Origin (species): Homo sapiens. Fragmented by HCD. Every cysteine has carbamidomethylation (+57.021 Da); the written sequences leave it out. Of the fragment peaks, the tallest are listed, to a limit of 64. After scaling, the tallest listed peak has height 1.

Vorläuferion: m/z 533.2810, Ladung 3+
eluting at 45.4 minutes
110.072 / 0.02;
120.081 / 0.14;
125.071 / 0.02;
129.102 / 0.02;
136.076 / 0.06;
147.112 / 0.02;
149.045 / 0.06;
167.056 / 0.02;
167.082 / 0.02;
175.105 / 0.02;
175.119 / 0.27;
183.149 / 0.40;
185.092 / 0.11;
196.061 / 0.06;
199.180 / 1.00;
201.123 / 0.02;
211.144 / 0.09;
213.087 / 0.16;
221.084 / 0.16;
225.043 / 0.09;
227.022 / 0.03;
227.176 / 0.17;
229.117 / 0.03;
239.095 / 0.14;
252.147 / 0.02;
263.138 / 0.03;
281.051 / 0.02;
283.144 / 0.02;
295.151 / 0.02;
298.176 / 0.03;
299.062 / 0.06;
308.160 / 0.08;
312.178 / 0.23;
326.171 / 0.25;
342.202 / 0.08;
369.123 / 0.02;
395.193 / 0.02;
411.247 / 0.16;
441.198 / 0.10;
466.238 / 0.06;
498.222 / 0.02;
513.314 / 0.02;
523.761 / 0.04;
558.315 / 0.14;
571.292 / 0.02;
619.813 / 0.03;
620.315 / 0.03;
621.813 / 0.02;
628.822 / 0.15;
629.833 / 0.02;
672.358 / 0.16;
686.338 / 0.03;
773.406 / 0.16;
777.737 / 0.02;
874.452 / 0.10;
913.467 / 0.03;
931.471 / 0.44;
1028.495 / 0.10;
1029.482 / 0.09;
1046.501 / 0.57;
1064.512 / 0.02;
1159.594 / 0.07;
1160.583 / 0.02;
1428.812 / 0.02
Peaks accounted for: 175.119 [y1 +R], 312.178 [y2 +H], 411.247 [y3 +V], 558.315 [y4 +F], 672.358 [y5 +N], 773.406 [y6 +T], 874.452 [y7 +T], 931.471 [y8 +G], 466.238 [y8++], 1046.501 [y9 +D], 1159.594 [y10 +I], 628.822 [y11++ +P], 686.338 [y12++ +D], 227.176 [b2 +II], 342.202 [b3 +D], 295.151 [y2-NH3], 913.467 [y8-H2O], 1028.495 [y9-H2O], 1029.482 [y9-NH3], 571.292 [y10-H2O++], 619.813 [y11-H2O++], 620.315 [y11-NH3++], 199.180 [a2], 183.149 [internal-PI-CO], 185.092 [internal-DP-CO], 201.123 [internal-ID-CO], 211.144 [internal-PI], 213.087 [internal-DP], 229.117 [internal-ID], 326.171 [internal-IDP], 441.198 [internal-DPID], 110.072 [Imm-H], 120.081 [Imm-F]
Potential peptides: {"IIDPIDGTTNFVHR": "secure, 99%"}
Elemental formula: C71H112N20O22
Calculated monoisotopic mass: 1596.8260 Da
Matched intensity: 82%
Backbone bonds with an ion: 12 of 13